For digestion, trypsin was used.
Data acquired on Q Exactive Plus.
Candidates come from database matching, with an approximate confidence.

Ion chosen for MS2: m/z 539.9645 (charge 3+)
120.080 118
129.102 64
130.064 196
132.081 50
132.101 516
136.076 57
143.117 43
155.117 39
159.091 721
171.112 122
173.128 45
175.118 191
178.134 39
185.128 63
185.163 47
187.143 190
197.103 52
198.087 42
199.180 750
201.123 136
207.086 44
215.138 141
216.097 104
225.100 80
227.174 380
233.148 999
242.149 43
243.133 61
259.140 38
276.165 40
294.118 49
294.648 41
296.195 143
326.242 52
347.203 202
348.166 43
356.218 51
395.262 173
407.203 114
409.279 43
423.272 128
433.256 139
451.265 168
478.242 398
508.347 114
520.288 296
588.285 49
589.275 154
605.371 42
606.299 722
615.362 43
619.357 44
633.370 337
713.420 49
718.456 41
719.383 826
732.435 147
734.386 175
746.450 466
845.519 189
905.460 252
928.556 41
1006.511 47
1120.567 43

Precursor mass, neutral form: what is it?
It comes to 1616.872 Da, via (m/z − 1.00728) × 3.

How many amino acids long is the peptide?
Its length is 14 residues.

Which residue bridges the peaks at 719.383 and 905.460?
For a gap of 186.077, the match is tryptophan (W), with residue mass 186.079.

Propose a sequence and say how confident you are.
  LIVATNTWLQMATR (prob. 0.99)

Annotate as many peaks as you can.
143.117  VA-CO internal
159.091  Imm-W
171.112  VA internal
175.118  y1
198.087  TN-H2O internal
199.180  a2
216.097  TN internal
227.174  b2
242.149  LQ internal
259.140  y2-NH3
276.165  y2
294.648  y5-H2O(2+)
326.242  b3
347.203  y3
478.242  y4
588.285  y5-H2O
589.275  y5-NH3
606.299  y5
713.420  b7
719.383  y6
905.460  y7
1006.511  y8

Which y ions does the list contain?
y1, y2, y3, y4, y5, y6, y7 and y8.

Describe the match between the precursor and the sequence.
The theoretical value, m/z 539.9642, yields a relative error of +0.5 ppm.